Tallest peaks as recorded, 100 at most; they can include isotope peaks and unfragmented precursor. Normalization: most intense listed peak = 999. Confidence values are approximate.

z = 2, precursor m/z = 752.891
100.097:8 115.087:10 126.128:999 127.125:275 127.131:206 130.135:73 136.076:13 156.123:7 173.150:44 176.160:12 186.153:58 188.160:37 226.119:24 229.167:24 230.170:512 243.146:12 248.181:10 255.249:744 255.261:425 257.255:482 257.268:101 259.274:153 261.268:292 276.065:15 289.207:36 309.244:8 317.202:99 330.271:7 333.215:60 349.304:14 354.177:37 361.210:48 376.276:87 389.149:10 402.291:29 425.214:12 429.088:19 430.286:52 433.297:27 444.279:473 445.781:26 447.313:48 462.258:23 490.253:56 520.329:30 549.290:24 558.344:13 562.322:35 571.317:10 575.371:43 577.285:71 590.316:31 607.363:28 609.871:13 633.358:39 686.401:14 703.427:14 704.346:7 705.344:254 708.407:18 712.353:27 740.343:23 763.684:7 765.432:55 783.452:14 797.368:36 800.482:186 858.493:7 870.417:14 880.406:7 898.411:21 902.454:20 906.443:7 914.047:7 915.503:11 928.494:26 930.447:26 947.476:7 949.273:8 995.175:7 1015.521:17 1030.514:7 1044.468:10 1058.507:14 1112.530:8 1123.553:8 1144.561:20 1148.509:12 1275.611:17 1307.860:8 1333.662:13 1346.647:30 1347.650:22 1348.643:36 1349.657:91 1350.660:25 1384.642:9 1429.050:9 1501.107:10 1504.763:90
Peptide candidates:
1) (tmt)-MESYGTSSGK(tmt) (prob. 0.90)
Modifications: a TMT 6/10/11-plex tag on the N-terminus and a TMT 6/10/11-plex tag on K10 | Bond coverage: 9 of 9 | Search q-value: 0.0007 | Observed mass: 1503.767 Da | Stretches of unproven order: none
Marked peaks:
y1 376.28
y2 433.30
y3 520.33
y4 607.36
y5 708.41
y6 765.43
y7 928.49
y8 1015.52
y9 1144.56
b1 361.21
b2 490.25
b3 577.29
b4 740.34
b5 797.37
b6 898.41
b6-H2O 880.41
a1 333.22
a2 462.26
a3 549.29
a4 712.35
a6 870.42
precursor 1504.76
imm. Y 136.08
tag ion 230.17
reporter ion 126.13
reporter ion 127.13
reporter ion 127.13
reporter ion 130.14

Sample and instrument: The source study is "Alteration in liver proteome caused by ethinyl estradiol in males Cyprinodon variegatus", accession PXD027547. Sample: Cyprinodon variegatus. Sample conditions: run type: fraction series; material: liver; sex: male; TMT mix: 5 ethinyl estradiol 100 ng/L pools and 5 solvent control (DMSO) pools; time: 7 days exposure. Digestion: trypsin. The peptides were measured on LTQ Orbitrap Elite.